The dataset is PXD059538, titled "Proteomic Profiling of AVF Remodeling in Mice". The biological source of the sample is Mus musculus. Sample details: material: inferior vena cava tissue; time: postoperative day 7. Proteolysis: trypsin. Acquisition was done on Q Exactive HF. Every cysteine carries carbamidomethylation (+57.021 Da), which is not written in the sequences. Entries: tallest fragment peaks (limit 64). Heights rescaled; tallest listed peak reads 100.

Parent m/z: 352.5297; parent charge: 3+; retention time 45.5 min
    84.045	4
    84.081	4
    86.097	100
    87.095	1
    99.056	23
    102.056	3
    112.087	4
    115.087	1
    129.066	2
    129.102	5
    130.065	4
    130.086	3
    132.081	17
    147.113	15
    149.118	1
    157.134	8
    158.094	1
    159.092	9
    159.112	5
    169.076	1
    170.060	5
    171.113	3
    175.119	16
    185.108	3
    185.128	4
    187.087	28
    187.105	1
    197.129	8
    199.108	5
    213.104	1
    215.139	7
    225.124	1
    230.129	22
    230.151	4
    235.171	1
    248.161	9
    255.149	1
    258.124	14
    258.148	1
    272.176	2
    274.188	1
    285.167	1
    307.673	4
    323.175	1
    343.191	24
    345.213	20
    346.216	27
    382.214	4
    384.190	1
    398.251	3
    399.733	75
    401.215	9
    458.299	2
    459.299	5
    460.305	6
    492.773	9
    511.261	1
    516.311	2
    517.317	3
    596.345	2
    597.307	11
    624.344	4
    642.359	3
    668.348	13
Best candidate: AWLAGRPER (confident, 99%)
Monoisotopic mass: 1054.5672 Da; Precursor mass error: +0.1 ppm; Bonds covered: 6 of 8; Protein match: Platelet glycoprotein Ib beta chain (Gp1bb, P56400); Residues: 102-110; Organism: Mus musculus; Stretches of unproven order: G5-R6, P7-E8
Peaks accounted for: 84.045 is immonium E-H2O | 86.097 is immonium L/I | 102.056 is immonium E | 112.087 is immonium R-NH3 | 129.066 is int(AG) | 157.134 is int(LA-CO) | 158.094 is y1-NH3 | 159.092 is immonium W | 175.119 is y1 | 185.128 is int(LA) | 230.129 is a2 | 258.124 is b2 | 285.167 is int(AGR) | 307.673 is y5++ | 343.191 is y6++ | 384.190 is y3-NH3 | 398.251 is int(LAGR) | 399.733 is y7++ | 401.215 is y3 | 492.773 is y8++ | 597.307 is y5-NH3 | 668.348 is y6-NH3